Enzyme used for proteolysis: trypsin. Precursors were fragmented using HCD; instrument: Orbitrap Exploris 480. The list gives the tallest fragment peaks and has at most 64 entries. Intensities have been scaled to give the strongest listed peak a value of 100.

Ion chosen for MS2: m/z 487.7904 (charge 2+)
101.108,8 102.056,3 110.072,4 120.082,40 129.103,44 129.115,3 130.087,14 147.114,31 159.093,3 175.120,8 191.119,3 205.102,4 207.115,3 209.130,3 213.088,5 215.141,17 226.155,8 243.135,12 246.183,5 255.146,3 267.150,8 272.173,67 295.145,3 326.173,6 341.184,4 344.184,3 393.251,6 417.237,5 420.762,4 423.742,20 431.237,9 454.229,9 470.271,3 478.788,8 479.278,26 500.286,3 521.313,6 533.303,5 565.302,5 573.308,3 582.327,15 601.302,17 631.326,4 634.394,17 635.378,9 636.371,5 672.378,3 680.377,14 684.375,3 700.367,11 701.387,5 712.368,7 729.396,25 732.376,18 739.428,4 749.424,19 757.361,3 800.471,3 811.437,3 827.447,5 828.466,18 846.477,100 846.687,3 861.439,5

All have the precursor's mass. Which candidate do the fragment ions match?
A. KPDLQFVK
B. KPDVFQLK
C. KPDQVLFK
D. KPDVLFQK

Option A: KPDLQFVK. How many b and y ions match? 13 for A, 8 for B, 8 for C and 8 for D.

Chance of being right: 0.99
Assignments:
mz,ion
101.11,a1
120.08,F immonium
129.10,y1-H2O
130.09,y1-NH3
147.11,y1
209.13,b2-NH3
213.09,PD internal
226.16,b2
246.18,y2
326.17,PDL internal
341.18,b3
393.25,y3
423.74,y7^2
454.23,PDLQ internal
478.79,precursor-H2O^2
479.28,precursor-NH3^2
521.31,y4
565.30,b5-NH3
582.33,b5
601.30,PDLQF internal
634.39,y5
700.37,PDLQFV internal
712.37,b6-NH3
729.40,b6
749.42,y6
800.47,a7
811.44,b7-NH3
828.47,b7
846.48,y7